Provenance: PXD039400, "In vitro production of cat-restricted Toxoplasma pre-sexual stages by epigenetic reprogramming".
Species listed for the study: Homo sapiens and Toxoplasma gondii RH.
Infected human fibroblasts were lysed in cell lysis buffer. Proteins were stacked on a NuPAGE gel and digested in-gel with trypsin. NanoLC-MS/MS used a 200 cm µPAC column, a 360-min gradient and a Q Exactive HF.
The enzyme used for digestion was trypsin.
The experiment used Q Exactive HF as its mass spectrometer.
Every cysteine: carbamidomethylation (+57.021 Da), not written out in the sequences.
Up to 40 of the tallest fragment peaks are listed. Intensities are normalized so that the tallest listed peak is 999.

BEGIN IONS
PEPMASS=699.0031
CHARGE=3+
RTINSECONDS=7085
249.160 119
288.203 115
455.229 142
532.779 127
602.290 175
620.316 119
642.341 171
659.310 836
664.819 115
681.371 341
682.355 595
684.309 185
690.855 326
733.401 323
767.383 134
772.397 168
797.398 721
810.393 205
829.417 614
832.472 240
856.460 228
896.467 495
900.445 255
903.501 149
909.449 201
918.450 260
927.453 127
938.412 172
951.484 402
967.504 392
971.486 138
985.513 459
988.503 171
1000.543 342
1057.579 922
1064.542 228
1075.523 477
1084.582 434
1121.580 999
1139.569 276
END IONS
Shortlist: {"YFVVECASPAAAGIGGDSARP": "90%"}
Formula: C91H139N25O30S
Share of listed intensity explained: 29%
Cleavages seen: 7 of 20
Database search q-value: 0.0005
Source protein: Uncharacterized protein (BN1205_062110, V4YRJ7)
Position in protein: 1525-1545
Order taken from the database: Y1-S8, P9-A10, G16-P21
Peaks accounted for:
602.290 → y6
620.316 → b5-H2O
659.310 → y7
772.397 → y8
829.417 → y9
900.445 → y10
938.412 → b8-H2O
971.486 → y11
1121.580 → y13-H2O
1139.569 → y13
Looks chimeric with: YLGPAVLM[+15.9949]QAYR, 2+, precursor 699.37. Ions: y5 684.309, y6 797.398, y7 896.467, y8 967.504